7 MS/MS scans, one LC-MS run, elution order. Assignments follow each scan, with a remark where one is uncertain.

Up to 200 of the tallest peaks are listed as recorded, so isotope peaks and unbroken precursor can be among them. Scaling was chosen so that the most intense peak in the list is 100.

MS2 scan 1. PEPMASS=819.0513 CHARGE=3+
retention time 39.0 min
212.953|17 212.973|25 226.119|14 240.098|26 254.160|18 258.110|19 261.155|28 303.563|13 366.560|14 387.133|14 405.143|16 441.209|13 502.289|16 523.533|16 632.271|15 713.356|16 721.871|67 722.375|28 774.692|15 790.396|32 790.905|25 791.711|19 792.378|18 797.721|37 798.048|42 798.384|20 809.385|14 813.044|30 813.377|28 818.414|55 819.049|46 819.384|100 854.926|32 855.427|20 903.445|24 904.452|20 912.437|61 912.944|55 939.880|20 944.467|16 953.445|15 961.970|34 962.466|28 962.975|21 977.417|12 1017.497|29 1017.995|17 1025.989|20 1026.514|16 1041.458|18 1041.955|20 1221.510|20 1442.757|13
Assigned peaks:
- y2, 261.155
- y4, 502.289
- y12, 1442.757
- y12²⁺, 721.871
- y13²⁺, 790.396
- y14²⁺, 854.926
- y15²⁺, 912.437
- y16²⁺, 961.970
- y17²⁺, 1025.989
- b2, 258.110
- b3, 405.143
- b5, 632.271
- b16²⁺, 977.417
- b17²⁺, 1041.458
- y12-NH3²⁺, 713.356
- y15-H2O²⁺, 903.445
- y16-NH3²⁺, 953.445
- y17-NH3²⁺, 1017.497
- b2-H2O, 240.098
- b3-H2O, 387.133
- prec-CH4SO³⁺, 797.721
- prec-H2O³⁺, 813.044
- prec³⁺, 819.049
- internal-PQ, 226.119
- internal-PR, 254.160
- y12²⁺ 13C, 722.375
- prec-CH4SO³⁺ 13C, 798.048
- prec-CH4SO³⁺ 13C2, 798.384
- prec-H2O³⁺ 13C, 813.377
- prec³⁺ 13C, 819.384
- y14²⁺ 13C, 855.427
- y15²⁺ 13C, 912.944
- y16²⁺ 13C, 962.466
- y16²⁺ 13C2, 962.975
- y17-NH3²⁺ 13C, 1017.995
- b17²⁺ 13C, 1041.955
Top hit: [Formyl]-QTM[Oxidation]QVDEHPRPQTTMEQLNK (prob. 90%)
Modifications: formylation on the N-terminus and oxidation on M3
Formula: C100H163N31O37S2
Precursor error: +2.2 ppm
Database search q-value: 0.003
Protein match: 3-ketoacyl-CoA thiolase, mitochondrial (ACAA2, Q3T0R7)

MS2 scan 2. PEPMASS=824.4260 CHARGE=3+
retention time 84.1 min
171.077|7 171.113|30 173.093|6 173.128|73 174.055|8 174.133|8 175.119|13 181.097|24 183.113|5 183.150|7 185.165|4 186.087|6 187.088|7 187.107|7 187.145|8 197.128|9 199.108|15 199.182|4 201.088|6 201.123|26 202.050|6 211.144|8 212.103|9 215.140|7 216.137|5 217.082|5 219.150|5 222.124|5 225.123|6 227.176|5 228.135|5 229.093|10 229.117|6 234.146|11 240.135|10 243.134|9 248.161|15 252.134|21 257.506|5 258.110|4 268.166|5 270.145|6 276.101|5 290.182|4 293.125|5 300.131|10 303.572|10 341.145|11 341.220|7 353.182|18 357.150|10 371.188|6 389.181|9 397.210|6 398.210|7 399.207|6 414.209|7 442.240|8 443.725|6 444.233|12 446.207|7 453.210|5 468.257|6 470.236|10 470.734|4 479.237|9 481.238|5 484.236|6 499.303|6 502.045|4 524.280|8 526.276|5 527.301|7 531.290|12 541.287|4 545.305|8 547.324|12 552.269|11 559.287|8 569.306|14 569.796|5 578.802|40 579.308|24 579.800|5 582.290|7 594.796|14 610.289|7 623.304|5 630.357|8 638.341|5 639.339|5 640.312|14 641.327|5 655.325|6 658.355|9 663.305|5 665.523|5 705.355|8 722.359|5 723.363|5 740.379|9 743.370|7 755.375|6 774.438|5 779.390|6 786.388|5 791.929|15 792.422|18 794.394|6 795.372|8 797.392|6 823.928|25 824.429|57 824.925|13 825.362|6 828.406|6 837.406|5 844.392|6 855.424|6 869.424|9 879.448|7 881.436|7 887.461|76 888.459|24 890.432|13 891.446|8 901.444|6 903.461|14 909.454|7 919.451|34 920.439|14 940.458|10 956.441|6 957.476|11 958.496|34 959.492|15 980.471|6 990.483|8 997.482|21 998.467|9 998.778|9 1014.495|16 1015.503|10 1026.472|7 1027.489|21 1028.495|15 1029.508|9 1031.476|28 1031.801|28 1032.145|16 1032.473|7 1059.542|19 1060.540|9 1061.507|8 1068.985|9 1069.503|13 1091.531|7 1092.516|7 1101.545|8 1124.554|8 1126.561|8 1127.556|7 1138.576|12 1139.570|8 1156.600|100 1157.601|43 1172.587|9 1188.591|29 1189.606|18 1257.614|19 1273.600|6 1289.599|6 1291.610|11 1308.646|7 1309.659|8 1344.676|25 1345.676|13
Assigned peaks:
- y2, 248.161
- y4, 547.324
- y7, 887.461
- y7²⁺, 444.233
- y8, 958.496
- y9, 1059.542
- y10, 1156.600
- y10²⁺, 578.802
- y12, 1344.676
- b2, 171.113
- b3, 389.181
- b4, 446.207
- b5, 559.287
- b6, 658.355
- b9, 957.476
- b10, 1014.495
- y10-H2O, 1138.576
- y10-H2O²⁺, 569.796
- b7-NH3, 755.375
- b9-NH3, 940.458
- b10-NH3, 997.482
- a5, 531.290
- a6, 630.357
- internal-PTA-H2O, 252.134
- internal-PTA, 270.145
- internal-NNA, 300.131
- internal-PNE, 341.145
- internal-NNAG, 357.150
- internal-PTAPN, 481.238
- internal-PNEWL, 640.312
- y10²⁺ 13C, 579.308
- y7 13C, 888.459
- y8 13C, 959.492
- b10 13C, 1015.503
- y9 13C, 1060.540
- y10-H2O 13C, 1139.570
- y10 13C, 1157.601
- y12 13C, 1345.676
Top hit: GLW[Dioxidation]GLVNNAGISTPTAPNEWLTK (prob. 90%)
Modifications: dioxidation on W3
Formula: C111H171N29O35
Precursor error: +2.8 ppm
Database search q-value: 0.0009
Protein match: Retinol dehydrogenase 16 (all-trans) (RDH16, A0A3Q1N166)

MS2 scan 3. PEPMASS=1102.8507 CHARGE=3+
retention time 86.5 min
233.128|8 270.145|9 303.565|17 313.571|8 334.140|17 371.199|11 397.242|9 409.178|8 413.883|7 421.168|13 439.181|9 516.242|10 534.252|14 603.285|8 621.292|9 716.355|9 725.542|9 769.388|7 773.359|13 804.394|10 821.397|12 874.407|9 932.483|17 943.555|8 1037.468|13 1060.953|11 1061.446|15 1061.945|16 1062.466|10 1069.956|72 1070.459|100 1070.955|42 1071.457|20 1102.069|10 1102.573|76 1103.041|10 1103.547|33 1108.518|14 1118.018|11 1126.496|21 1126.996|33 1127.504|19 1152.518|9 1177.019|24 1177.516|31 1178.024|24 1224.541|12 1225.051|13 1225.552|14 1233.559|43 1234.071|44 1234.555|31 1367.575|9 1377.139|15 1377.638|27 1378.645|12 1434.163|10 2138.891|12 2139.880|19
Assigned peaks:
- y3, 371.199
- y6, 773.359
- y7, 874.407
- y8, 1037.468
- y18, 2138.891
- y18²⁺, 1069.956
- y19²⁺, 1126.496
- y20²⁺, 1177.019
- y21²⁺, 1233.559
- y24²⁺, 1377.139
- b4, 439.181
- y18-H2O²⁺, 1060.953
- b3-H2O, 334.140
- b4-H2O, 421.168
- b5-H2O, 534.252
- b6-H2O, 621.292
- b8-H2O, 821.397
- y18-H2O²⁺ 13C, 1061.446
- y18-H2O²⁺ 13C2, 1061.945
- y18²⁺ 13C, 1070.459
- y18²⁺ 13C2, 1070.955
- y18²⁺ 13C3, 1071.457
- y19²⁺ 13C, 1126.996
- y19²⁺ 13C2, 1127.504
- y20²⁺ 13C, 1177.516
- y20²⁺ 13C2, 1178.024
- y21²⁺ 13C, 1234.071
- y24²⁺ 13C, 1377.638
- y18 13C, 2139.880
Top hit: STYSLSSILTLPSSEYQSHDAYTC[Propionamide]EVSHK at M+2 (prob. 90%)
Modifications: propionamide on C24
Formula: C143H218N36O52S
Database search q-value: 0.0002

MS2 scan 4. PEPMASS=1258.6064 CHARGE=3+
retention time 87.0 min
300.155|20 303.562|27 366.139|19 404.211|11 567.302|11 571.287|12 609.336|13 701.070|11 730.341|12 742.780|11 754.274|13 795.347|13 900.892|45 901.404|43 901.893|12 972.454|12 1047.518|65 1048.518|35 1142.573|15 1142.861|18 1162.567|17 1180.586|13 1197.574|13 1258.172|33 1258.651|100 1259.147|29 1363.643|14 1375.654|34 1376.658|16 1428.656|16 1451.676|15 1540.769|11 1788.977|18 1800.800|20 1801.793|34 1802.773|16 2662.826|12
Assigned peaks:
- y14, 1451.676
- y17, 1800.800
- y17²⁺, 900.892
- b9, 1047.518
- b10, 1162.567
- b21-H2O²⁺, 1180.586
- internal-PLM[Oxidation]NV, 571.287
- b9 13C, 1048.518
- y17 13C, 1801.793
Top hit: ALYPLM[Oxidation]NVEDLYGTLYVPHDGTMDPAGTC[Propionamide]TSLAR at M+2 (prob. 50%)

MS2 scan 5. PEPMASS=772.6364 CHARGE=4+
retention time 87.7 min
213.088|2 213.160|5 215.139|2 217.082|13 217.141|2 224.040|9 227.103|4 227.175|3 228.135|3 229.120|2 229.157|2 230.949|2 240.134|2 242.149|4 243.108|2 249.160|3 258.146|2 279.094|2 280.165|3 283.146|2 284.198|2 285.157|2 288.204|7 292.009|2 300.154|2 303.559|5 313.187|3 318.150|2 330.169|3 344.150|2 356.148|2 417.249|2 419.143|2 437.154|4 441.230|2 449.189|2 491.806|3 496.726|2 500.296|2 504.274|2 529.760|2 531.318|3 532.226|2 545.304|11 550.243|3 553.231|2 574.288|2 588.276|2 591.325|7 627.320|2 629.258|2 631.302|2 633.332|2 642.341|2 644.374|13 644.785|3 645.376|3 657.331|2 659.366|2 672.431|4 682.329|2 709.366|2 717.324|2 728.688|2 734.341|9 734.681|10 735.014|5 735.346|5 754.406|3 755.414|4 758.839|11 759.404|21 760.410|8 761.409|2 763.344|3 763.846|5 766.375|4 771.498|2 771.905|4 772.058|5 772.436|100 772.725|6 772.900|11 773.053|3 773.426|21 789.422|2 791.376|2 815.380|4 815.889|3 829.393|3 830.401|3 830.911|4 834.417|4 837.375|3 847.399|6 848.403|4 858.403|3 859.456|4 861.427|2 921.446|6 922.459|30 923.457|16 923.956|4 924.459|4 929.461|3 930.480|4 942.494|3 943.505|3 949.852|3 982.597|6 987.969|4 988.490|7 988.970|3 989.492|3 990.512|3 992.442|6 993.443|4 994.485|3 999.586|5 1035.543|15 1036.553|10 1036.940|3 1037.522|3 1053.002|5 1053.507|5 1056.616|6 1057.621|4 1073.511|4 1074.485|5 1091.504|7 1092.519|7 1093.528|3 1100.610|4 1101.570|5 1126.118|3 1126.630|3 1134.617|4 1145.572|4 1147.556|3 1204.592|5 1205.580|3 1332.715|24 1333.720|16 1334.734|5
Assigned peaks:
- y2, 288.204
- y3, 417.249
- y4, 545.304
- y5, 644.374
- y6, 759.404
- y7, 922.459
- y8, 1035.543
- y9, 1134.617
- y11, 1332.715
- b2, 217.082
- b3, 330.169
- b9, 992.442
- b10, 1091.504
- b11, 1204.592
- b7-H2O, 717.324
- b10-H2O, 1073.511
- b10-NH3, 1074.485
- internal-LSG-H2O, 240.134
- internal-LSG, 258.146
- internal-ILG, 284.198
- internal-TPT, 300.154
- internal-LGM[Oxidation], 318.150
- internal-GM[Oxidation]MT, 437.154
- internal-LGM[Oxidation]M, 449.189
- y5 13C, 645.376
- y6 13C, 760.410
- y6 13C2, 761.409
- y7 13C, 923.457
- y7 13C2, 924.459
- b9 13C, 993.443
- y8 13C, 1036.553
- y11 13C, 1333.720
- y11 13C2, 1334.734
Top hit: SELSGNFEQVILGM[Oxidation]MTPTVLYDVQELR at M+2 (prob. 50%); or SELSGNFEQVILGMM[Oxidation]TPTVLYDVQELR at M+2 (prob. 45%)
Protein match: Annexin A4 (ANXA4, P13214)

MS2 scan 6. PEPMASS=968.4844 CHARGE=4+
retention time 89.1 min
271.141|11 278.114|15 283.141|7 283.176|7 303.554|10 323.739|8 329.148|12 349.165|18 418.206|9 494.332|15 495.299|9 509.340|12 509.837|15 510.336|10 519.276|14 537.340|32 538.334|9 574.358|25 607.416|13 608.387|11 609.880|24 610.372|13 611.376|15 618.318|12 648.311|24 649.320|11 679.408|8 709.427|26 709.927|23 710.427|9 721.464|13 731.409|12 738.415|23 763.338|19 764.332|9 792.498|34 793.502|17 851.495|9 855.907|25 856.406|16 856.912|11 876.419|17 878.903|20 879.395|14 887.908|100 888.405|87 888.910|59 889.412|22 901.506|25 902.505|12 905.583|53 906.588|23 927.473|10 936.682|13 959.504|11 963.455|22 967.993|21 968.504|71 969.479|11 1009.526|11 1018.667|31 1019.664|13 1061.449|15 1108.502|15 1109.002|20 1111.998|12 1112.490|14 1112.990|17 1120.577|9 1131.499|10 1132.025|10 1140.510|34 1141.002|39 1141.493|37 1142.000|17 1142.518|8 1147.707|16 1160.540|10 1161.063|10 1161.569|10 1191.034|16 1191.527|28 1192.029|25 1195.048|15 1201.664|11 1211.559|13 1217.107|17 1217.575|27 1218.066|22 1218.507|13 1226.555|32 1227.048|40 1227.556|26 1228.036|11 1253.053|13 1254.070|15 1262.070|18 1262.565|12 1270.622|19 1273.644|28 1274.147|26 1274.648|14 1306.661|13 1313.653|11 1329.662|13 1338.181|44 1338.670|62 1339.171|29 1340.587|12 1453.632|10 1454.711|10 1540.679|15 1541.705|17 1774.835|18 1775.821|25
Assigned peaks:
- y2, 349.165
- y4, 519.276
- y5, 648.311
- y6, 763.338
- y7, 876.419
- y8, 963.455
- y10, 1211.559
- y11, 1340.587
- y13, 1540.679
- y15, 1774.835
- y15²⁺, 887.908
- y18²⁺, 1061.449
- y19²⁺, 1111.998
- y20²⁺, 1140.510
- y21²⁺, 1191.034
- y22²⁺, 1226.555
- y23²⁺, 1262.070
- b6, 537.340
- b7, 608.387
- b8, 721.464
- b9, 792.498
- b10, 905.583
- b11, 1018.667
- b12, 1147.707
- y15-CH4SO²⁺, 855.907
- y15-H2O²⁺, 878.903
- y20-CH4SO²⁺, 1108.502
- y20-H2O²⁺, 1131.499
- y23-H2O²⁺, 1253.053
- internal-AQA, 271.141
- internal-EAQ, 329.148
- y5 13C, 649.320
- b9 13C, 793.502
- y15-CH4SO²⁺ 13C, 856.406
- y15-CH4SO²⁺ 13C2, 856.912
- y15²⁺ 13C, 888.405
- y15²⁺ 13C2, 888.910
- y15²⁺ 13C3, 889.412
- b10 13C, 906.588
- b11 13C, 1019.664
- y20-CH4SO²⁺ 13C, 1109.002
- y19²⁺ 13C, 1112.490
- y19²⁺ 13C2, 1112.990
- y20²⁺ 13C, 1141.002
- y21²⁺ 13C, 1191.527
- y21²⁺ 13C2, 1192.029
- y22²⁺ 13C, 1227.048
- y22²⁺ 13C2, 1227.556
- y23²⁺ 13C, 1262.565
Top hit: LLGPGVALALLEAQAATGTMTDPHSLETM[Oxidation]SLDEAVC[Propionamide]R at M+2 (prob. 99%)
Modifications: oxidation on M29 and propionamide on C36
Formula: C164H274N44O57S3
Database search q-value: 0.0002
Protein match: Epiplakin 1 (EPPK1, A0A3Q1LMV9)

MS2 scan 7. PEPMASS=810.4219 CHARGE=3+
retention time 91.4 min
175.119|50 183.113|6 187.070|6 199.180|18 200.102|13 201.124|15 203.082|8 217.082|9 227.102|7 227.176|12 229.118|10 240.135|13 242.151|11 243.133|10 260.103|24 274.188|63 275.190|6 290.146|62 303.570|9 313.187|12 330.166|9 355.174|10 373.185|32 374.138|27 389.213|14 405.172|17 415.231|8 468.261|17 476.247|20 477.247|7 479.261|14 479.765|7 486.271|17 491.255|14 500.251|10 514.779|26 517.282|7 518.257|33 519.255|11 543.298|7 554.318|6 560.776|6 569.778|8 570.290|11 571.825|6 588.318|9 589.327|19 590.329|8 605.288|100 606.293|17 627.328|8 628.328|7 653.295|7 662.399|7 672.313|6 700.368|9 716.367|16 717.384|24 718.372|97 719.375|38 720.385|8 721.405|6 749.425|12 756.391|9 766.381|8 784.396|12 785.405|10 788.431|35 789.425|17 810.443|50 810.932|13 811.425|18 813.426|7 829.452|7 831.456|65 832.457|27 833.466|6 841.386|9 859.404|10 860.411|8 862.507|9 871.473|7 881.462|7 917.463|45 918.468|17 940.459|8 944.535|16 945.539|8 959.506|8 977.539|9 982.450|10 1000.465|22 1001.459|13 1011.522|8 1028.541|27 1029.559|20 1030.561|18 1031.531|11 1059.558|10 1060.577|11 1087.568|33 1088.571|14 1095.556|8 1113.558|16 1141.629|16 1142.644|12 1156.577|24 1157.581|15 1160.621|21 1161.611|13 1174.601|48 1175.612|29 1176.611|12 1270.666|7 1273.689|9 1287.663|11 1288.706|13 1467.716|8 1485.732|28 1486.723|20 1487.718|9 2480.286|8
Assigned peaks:
- y1, 175.119
- y2, 290.146
- y3, 405.172
- y4, 518.257
- y5, 605.288
- y6, 718.372
- y7, 831.456
- y8, 944.535
- y9, 1059.558
- y10, 1160.621
- y11, 1273.689
- b2, 260.103
- b3, 373.185
- b4, 486.271
- b7, 859.404
- b10, 1156.577
- b13, 1485.732
- y4-H2O, 500.251
- y6-H2O, 700.368
- b3-H2O, 355.174
- b4-H2O, 468.261
- b7-H2O, 841.386
- b13-H2O, 1467.716
- internal-SL-H2O, 183.113
- internal-IL-CO, 199.180
- internal-SL, 201.124
- internal-TD, 217.082
- internal-PE, 227.102
- internal-IL, 227.176
- internal-DI, 229.118
- internal-ITD, 330.166
- internal-PEM[Oxidation], 374.138
- y5 13C, 606.293
- y6 13C, 719.375
- y6 13C2, 720.385
- y7 13C, 832.457
- y7 13C2, 833.466
- b7 13C, 860.411
- y8 13C, 945.539
- b10 13C, 1157.581
- b13 13C, 1486.723
- b13 13C2, 1487.718
Top hit: GW[Oxidation]ILPEM[Oxidation]PSLITDILLSLDDR (prob. 70%)

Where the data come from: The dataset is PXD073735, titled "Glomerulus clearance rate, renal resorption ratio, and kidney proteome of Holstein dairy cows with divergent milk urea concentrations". The analysed material came from Bos taurus. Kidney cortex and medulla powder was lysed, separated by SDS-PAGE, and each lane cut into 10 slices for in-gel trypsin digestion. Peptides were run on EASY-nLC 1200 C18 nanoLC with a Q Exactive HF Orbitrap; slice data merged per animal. Sample details: strain: German Holstein; material: kidney cortex and medulla; medium: total mixed ration, 15% crude protein. Digestion of the proteins employed trypsin. MS/MS acquired on Q Exactive HF.